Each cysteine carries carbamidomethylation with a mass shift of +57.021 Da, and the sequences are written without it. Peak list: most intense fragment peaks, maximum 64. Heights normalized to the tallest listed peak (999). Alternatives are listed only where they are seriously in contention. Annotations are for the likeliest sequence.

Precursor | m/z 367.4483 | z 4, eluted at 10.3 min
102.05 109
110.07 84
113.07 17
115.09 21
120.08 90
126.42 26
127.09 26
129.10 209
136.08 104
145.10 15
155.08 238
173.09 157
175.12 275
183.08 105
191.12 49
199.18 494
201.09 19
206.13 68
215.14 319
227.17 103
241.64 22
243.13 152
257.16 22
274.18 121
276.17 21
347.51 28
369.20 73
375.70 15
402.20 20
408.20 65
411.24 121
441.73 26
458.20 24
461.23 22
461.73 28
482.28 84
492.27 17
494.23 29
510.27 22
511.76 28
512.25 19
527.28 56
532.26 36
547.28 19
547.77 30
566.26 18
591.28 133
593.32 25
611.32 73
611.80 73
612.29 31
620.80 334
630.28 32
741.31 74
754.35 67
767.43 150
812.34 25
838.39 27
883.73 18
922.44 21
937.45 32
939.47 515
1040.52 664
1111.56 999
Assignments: 102.05 = E immonium; 110.07 = H immonium; 145.10 = internal-AT-CO; 155.08 = internal-AT-H2O; 173.09 = internal-AT; 175.12 = y1; 183.08 = internal-EA-H2O; 199.18 = a2; 201.09 = internal-EA; 206.13 = y3++; 215.14 = internal-LE-CO; 227.17 = b2; 241.64 = y4++; 243.13 = internal-LE; 257.16 = y2-NH3; 274.18 = y2; 347.51 = y9+++; 375.70 = y6-NH3++; 411.24 = y3; 441.73 = y7++; 458.20 = internal-GDRE; 461.23 = y8-H2O++; 461.73 = y8-NH3++; 482.28 = y4; 511.76 = y9-H2O++; 512.25 = y9-NH3++; 547.28 = y10-H2O++; 547.77 = y10-NH3++; 593.32 = y5-H2O; 611.32 = y5; 611.80 = y11-H2O++; 612.29 = y11-NH3++; 620.80 = y11++; 767.43 = y6; 922.44 = y8-NH3; 939.47 = y8; 1040.52 = y9; 1111.56 = y10
Best match: LLEATGDREAHVR - 99%
Mods: none
Molecular formula: C61H103N21O21
Monoisotopic mass: 1465.7637 Da
Matched intensity: 81%
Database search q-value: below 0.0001
From protein: GST N-terminal domain-containing protein (SMACR_00542, A0A8S9A122)
Protein positions: 231-243
Probably co-isolated: AFKYPAM(+15.99)EK/3 at m/z 367.52, with 494.23 = y4; 510.27 = b4; 591.28 = y5; 754.35 = y6

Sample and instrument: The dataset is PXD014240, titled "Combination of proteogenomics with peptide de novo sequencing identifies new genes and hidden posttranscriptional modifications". Species: Sordaria macrospora. Sample conditions: strain: R19027 (wild type); genotype: wild type; genome: PRJNA391581; material: mycelium; time: 7 days; medium: BMM liquid medium; method: trypsin digestion, pH 8. The proteins were cleaved with trypsin.